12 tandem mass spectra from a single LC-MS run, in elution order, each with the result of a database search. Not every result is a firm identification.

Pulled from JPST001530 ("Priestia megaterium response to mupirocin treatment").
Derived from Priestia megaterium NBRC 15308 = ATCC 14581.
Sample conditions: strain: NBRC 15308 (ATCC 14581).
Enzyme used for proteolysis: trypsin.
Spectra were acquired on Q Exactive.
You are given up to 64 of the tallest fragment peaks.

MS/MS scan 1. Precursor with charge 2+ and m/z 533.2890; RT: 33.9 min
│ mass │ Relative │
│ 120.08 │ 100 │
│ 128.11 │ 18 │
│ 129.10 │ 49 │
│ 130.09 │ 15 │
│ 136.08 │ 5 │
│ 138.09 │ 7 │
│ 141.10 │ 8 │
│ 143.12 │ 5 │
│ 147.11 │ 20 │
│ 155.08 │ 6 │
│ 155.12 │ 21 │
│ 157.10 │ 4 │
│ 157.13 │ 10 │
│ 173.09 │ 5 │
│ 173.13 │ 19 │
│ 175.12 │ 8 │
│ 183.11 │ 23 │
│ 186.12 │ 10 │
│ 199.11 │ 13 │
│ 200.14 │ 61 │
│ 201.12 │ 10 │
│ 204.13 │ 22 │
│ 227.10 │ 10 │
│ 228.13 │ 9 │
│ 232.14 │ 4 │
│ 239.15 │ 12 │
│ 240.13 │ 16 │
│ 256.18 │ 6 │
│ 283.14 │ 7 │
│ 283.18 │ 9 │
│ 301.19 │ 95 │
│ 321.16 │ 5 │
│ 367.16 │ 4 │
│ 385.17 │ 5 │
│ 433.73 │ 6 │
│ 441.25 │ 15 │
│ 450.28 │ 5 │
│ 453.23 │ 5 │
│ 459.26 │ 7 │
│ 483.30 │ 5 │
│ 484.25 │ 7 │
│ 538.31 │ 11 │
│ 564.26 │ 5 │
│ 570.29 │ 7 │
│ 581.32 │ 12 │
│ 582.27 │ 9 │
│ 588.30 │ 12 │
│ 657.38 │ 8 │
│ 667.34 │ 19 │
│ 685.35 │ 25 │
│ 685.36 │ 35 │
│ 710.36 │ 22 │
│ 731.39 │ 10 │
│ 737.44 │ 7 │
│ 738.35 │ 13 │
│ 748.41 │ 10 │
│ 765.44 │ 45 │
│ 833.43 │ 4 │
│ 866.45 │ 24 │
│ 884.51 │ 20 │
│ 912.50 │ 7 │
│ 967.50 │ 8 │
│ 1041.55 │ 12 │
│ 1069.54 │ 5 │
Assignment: none found
Several fragments fit a peptide of similar m/z: NLVRPANFPEGTPGK (3+), giving y1 = 147.11 | y2 = 204.13 | b2 = 228.13 | y3 = 301.19 | y5 = 459.26 | b4 = 483.30 | y6 = 588.30 | y7 = 685.35 | b7 = 765.44 | b8 = 912.50

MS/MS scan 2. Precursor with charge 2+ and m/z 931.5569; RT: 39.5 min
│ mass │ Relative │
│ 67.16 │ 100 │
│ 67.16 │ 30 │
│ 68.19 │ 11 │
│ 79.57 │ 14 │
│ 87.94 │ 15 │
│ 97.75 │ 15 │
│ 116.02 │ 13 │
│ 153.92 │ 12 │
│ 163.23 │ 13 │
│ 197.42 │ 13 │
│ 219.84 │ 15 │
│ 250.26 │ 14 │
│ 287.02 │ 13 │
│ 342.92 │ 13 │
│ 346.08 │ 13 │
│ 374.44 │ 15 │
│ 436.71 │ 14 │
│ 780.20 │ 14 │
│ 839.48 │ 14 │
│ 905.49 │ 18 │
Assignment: unassigned

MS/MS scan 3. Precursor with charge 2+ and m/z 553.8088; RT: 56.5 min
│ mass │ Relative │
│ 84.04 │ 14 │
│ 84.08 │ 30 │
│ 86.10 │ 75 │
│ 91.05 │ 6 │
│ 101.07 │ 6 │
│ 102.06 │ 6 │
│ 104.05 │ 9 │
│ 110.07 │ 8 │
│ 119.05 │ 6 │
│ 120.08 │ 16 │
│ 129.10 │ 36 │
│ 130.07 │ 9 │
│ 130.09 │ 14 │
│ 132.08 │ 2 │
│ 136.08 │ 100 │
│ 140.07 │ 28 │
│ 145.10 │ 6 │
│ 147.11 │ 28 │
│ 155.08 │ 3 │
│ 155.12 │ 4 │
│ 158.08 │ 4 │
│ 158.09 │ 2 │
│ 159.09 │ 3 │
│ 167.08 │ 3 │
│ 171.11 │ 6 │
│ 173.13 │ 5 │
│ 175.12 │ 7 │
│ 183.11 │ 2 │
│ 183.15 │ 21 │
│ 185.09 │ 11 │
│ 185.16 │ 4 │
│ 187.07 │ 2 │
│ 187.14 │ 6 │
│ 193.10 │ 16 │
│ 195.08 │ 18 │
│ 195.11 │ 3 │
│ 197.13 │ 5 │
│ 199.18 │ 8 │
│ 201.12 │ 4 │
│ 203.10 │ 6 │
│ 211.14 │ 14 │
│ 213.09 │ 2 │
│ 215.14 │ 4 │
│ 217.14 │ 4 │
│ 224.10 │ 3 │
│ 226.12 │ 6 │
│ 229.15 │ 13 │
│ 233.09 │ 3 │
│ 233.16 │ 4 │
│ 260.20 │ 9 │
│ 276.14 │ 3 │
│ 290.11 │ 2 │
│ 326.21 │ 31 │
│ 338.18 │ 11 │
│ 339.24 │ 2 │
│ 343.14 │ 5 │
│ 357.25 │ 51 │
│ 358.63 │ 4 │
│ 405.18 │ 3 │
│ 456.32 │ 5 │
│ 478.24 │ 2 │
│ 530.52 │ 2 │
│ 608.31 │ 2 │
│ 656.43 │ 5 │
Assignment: ETGYSLVPLK
Estimated confidence: 75%
Runners-up: something else 25%
What each peak is: Imm-E-H2O = 84.04 | Imm-K-NH3 = 84.08 | Imm-L/I = 86.10 | a1 = 102.06 | y1-H2O = 129.10 | y1-NH3 = 130.09 | Imm-Y = 136.08 | y1 = 147.11 | internal-SL-CO = 173.13 | internal-SL-H2O = 183.11 | internal-PL-CO = 183.15 | internal-VP = 197.13 | internal-SL = 201.12 | a2 = 203.10 | internal-PL = 211.14 | b2-H2O = 213.09 | y2 = 260.20 | y3-H2O = 339.24 | y3 = 357.25 | y4 = 456.32 | y6 = 656.43

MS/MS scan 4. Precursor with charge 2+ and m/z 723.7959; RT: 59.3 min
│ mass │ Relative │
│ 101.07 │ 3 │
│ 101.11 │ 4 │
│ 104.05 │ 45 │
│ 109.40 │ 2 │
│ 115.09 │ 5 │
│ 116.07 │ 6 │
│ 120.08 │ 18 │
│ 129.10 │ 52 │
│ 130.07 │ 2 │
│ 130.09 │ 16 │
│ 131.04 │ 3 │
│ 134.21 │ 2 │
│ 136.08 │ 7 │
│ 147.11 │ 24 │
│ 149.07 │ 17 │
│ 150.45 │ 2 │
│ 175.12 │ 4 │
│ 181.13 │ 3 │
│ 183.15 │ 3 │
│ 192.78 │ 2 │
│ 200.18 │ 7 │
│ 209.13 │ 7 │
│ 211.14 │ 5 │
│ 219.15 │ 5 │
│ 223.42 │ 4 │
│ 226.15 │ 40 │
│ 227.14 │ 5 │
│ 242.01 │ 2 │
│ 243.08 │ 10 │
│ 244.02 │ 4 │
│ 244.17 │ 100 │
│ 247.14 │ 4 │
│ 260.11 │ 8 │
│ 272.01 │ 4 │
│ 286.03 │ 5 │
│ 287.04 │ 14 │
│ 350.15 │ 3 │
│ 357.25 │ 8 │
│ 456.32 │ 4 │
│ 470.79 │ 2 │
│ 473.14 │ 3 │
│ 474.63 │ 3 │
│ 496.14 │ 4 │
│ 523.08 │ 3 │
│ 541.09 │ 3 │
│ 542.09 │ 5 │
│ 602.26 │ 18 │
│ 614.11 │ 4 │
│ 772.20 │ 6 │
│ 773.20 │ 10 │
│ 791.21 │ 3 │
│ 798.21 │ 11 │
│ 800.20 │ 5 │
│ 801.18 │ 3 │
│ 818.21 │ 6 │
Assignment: not identified

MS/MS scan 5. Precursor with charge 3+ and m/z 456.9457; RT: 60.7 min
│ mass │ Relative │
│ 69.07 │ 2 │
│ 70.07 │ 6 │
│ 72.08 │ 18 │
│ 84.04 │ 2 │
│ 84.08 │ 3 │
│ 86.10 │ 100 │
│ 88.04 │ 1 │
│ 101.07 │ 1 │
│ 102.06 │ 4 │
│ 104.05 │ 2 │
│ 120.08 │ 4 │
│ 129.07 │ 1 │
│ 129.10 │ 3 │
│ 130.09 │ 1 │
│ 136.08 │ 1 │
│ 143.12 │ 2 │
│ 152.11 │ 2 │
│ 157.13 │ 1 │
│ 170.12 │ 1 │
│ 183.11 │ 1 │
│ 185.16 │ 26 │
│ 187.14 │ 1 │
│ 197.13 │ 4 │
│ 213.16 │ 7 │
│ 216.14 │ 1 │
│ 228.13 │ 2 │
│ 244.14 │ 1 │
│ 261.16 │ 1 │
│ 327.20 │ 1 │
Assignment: unidentified

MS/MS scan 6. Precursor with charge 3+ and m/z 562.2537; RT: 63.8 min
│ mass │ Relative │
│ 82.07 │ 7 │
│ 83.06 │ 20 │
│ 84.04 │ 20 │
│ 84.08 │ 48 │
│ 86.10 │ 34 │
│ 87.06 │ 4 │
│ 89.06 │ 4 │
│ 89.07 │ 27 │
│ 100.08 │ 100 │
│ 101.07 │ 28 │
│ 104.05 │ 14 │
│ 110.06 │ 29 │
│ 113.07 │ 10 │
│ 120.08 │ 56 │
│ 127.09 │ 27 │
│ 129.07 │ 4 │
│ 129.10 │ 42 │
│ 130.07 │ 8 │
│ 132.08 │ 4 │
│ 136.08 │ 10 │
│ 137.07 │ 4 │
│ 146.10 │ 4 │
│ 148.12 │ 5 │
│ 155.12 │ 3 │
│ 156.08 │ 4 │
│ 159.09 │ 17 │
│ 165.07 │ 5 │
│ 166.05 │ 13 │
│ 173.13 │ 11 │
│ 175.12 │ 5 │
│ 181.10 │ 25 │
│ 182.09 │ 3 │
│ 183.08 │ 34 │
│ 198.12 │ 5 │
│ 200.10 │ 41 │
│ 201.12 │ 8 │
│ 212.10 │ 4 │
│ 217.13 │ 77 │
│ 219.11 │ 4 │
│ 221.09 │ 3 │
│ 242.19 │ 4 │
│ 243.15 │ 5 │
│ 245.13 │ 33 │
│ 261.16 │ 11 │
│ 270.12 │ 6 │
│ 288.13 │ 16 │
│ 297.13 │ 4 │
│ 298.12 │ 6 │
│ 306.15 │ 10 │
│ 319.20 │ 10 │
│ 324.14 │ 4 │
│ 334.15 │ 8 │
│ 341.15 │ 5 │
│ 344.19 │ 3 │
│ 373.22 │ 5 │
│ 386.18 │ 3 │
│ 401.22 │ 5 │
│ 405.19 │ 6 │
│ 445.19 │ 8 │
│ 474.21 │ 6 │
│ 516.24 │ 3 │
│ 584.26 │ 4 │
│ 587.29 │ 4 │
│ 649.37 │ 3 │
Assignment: unassigned

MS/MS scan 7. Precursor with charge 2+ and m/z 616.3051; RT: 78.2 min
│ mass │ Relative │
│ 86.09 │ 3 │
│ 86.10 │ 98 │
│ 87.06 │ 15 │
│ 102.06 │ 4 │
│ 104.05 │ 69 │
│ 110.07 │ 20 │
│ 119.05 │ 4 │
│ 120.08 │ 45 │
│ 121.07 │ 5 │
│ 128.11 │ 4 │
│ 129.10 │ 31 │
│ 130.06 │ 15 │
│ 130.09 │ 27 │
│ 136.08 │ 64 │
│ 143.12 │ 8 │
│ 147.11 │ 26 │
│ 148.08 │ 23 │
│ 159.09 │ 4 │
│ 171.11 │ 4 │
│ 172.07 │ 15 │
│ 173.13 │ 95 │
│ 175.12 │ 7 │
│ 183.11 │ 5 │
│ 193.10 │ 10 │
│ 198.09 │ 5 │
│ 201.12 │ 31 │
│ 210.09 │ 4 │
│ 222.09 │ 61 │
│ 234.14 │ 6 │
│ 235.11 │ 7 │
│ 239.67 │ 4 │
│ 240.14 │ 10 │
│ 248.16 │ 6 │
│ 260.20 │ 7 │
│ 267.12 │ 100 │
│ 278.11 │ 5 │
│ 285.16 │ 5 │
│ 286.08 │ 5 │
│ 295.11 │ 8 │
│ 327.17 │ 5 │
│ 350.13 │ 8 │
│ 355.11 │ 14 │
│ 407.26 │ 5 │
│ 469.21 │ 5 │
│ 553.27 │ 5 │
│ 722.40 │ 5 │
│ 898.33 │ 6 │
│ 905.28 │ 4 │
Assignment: MYNTISDFIK
Estimated confidence: 70%
Runners-up: something else 30%
What each peak is: Imm-L/I = 86.10 | Imm-N = 87.06 | Imm-M = 104.05 | Imm-F = 120.08 | y1-H2O = 129.10 | y1-NH3 = 130.09 | Imm-Y = 136.08 | y1 = 147.11 | internal-IS-CO = 173.13 | internal-IS-H2O = 183.11 | internal-IS = 201.12 | y2 = 260.20 | a2 = 267.12 | internal-YN = 278.11 | b2 = 295.11 | internal-SDF = 350.13 | y3 = 407.26 | y6 = 722.40

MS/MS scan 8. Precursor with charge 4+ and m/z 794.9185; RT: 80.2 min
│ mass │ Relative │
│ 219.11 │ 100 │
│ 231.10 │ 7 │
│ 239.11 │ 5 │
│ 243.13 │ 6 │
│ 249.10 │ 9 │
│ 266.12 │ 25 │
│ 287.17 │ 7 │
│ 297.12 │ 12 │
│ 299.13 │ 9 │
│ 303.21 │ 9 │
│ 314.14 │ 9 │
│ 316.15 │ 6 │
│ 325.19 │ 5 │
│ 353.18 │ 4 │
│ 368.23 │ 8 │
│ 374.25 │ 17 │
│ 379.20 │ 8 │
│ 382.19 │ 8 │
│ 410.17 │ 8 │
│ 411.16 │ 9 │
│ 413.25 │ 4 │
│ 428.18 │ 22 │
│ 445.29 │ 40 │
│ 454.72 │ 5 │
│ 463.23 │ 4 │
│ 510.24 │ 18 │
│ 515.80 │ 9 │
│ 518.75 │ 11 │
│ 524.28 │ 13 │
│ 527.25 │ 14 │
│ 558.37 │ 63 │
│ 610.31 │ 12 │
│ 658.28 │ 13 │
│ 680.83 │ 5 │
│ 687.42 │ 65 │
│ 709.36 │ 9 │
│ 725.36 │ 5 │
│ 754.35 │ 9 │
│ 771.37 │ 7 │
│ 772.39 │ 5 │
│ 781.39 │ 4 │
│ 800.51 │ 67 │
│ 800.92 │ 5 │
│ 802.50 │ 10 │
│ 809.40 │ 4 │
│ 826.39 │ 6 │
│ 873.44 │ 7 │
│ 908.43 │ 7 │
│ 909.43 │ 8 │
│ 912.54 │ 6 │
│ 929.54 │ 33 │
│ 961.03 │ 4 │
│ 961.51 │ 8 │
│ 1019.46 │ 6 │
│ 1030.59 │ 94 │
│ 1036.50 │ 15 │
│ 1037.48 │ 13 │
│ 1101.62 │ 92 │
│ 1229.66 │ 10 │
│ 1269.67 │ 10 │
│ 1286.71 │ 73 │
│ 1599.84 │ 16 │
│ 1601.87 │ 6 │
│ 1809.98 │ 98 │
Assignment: FALPNSEVMIHQPLGGAQGQATEIEIAAKR
Estimated confidence: 90%
What each peak is: b2 = 219.11 | internal-TE = 231.10 | internal-EI = 243.13 | internal-HQ = 266.12 | internal-PNS = 299.13 | y2 = 303.21 | internal-QGQ = 314.14 | internal-SEV = 316.15 | internal-LPN = 325.19 | y3 = 374.25 | internal-MIH = 382.19 | internal-PNSE = 428.18 | y4 = 445.29 | y9^2+ = 515.80 | internal-PLGGAQ = 524.28 | internal-PNSEV = 527.25 | y5 = 558.37 | internal-PNSEVM = 658.28 | y6 = 687.42 | y7 = 800.51 | b15-NH3^2+ = 809.40 | b17-NH3^2+ = 873.44 | y8 = 929.54 | y9 = 1030.59 | y10 = 1101.62 | y12-NH3 = 1269.67 | y12 = 1286.71 | y16 = 1599.84 | y18 = 1809.98

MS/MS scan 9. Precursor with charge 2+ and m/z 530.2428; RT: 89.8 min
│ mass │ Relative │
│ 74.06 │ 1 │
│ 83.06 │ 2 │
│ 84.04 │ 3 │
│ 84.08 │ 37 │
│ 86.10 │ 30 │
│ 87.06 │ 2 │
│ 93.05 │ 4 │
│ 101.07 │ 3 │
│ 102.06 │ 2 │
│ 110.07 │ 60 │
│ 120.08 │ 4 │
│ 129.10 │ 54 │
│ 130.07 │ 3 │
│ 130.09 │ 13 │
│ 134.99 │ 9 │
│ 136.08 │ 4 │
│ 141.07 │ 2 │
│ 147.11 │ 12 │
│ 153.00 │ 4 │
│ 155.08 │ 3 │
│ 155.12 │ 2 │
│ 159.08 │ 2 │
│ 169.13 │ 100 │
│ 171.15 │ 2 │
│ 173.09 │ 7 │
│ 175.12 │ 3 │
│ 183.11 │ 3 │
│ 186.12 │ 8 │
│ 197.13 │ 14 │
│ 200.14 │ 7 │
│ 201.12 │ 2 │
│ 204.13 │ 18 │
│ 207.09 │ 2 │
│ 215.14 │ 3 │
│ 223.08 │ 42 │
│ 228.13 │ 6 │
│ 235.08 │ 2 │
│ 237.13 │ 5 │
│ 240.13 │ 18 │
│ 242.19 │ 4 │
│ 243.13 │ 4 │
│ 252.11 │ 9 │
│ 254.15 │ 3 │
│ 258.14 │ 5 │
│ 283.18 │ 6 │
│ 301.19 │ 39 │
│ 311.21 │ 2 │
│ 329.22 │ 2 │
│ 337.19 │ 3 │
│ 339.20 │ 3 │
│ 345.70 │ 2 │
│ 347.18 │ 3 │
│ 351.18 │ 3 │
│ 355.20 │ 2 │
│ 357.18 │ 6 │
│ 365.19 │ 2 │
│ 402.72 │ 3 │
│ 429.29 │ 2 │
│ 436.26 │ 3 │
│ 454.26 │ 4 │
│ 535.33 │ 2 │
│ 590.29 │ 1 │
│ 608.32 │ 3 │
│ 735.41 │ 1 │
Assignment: unassigned

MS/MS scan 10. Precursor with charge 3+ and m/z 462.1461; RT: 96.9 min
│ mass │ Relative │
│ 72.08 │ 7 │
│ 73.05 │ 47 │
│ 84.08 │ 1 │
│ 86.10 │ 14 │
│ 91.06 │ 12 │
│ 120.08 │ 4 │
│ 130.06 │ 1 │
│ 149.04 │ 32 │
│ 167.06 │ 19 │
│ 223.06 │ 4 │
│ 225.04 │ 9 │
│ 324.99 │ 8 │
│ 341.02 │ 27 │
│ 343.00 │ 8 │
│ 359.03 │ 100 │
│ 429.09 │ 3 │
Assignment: unassigned

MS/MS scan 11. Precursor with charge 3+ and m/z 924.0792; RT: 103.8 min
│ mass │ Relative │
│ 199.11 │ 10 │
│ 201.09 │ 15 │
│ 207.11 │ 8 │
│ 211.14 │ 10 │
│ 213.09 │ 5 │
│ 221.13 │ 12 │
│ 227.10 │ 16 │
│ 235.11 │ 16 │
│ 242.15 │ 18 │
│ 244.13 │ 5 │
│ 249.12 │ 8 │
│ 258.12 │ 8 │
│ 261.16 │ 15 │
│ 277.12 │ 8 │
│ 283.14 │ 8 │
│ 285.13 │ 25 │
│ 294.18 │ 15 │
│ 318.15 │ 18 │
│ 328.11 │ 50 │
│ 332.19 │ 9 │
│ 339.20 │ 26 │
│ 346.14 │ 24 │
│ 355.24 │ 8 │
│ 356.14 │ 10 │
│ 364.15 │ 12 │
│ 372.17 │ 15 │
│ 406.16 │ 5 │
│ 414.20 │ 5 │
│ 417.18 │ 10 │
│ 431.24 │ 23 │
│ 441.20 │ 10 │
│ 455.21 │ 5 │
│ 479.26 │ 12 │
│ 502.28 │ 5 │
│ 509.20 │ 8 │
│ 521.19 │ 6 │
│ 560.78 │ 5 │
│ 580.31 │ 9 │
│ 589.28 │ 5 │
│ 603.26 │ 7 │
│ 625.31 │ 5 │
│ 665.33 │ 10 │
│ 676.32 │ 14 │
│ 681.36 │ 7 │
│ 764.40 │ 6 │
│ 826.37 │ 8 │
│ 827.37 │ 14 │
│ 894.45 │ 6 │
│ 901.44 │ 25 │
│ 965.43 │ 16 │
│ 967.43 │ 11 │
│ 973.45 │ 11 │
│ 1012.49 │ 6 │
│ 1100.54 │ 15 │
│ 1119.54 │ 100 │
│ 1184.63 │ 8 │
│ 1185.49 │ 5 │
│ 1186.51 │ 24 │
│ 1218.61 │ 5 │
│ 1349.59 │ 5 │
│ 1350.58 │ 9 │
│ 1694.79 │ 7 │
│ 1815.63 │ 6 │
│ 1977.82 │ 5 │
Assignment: EAYAWTFEEDFYVPEEVYAHFK
Estimated confidence: 90%
What each peak is: b2 = 201.09 | y2 = 294.18 | b3-H2O = 346.14 | internal-PEE = 356.14 | b3 = 364.15 | internal-YAH = 372.17 | internal-FEE = 406.16 | b4-H2O = 417.18 | y3 = 431.24 | internal-VPEE = 455.21 | y4 = 502.28 | internal-FEED = 521.19 | b5-H2O = 603.26 | y5 = 665.33 | y6 = 764.40 | y9 = 1119.54 | y10 = 1218.61

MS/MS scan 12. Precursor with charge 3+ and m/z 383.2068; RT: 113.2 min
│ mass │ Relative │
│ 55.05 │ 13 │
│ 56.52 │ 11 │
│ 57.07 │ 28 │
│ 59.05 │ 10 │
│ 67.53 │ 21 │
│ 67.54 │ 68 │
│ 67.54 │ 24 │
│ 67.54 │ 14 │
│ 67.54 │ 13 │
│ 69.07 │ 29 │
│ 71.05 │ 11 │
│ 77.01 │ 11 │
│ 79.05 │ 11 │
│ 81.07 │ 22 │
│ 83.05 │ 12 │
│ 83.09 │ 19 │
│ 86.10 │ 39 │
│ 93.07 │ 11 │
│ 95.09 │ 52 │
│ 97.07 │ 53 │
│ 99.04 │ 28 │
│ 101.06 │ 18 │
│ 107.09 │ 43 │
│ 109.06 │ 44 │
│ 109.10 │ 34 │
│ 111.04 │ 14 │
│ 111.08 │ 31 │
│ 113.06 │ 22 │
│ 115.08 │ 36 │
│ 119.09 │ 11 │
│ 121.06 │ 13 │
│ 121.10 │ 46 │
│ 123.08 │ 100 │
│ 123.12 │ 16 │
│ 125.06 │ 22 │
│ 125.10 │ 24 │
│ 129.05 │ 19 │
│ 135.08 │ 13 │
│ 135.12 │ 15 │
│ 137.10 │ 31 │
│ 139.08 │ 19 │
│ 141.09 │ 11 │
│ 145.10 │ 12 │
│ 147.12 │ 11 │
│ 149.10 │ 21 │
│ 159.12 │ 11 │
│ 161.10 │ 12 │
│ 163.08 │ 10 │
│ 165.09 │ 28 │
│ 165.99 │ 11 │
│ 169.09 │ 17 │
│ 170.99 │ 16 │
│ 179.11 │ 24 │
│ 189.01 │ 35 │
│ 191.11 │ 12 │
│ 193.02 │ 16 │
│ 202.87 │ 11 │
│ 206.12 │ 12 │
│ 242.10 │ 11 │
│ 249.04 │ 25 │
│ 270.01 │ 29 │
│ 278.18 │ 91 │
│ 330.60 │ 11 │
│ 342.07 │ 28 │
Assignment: unknown